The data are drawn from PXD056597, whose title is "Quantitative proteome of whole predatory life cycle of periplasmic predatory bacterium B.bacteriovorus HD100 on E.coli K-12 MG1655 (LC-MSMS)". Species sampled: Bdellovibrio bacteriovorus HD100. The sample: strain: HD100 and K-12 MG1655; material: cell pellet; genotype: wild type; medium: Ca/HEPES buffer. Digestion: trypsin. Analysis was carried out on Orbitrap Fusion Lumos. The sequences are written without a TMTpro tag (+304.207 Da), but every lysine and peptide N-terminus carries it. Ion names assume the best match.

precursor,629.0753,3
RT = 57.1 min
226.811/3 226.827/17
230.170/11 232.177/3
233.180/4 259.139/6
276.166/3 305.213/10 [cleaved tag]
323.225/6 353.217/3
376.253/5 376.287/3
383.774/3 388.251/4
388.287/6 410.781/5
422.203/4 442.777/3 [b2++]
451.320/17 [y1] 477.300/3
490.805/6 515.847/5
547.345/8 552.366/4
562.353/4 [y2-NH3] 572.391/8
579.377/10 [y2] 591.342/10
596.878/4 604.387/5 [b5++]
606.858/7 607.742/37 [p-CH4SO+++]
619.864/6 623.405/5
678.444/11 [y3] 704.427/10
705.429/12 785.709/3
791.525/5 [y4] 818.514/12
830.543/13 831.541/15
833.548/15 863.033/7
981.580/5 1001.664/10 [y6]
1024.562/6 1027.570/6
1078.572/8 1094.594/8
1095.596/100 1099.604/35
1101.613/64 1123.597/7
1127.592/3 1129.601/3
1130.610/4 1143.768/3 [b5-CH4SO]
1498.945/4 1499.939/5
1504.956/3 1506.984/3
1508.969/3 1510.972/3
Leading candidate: M(+15.99)KPLIVQK
Probability: 90%
Close rivals: none found
PTMs: oxidation on M1
Chemical formula: C68[13C]21H156N14[15N]6O20S
Theoretical neutral mass: 1884.2052 Da
Precursor error: -0.6 ppm
Matched intensity: 18%
Bonds covered: 5 of 7
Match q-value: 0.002
Precursor neutral mass: 1884.204 Da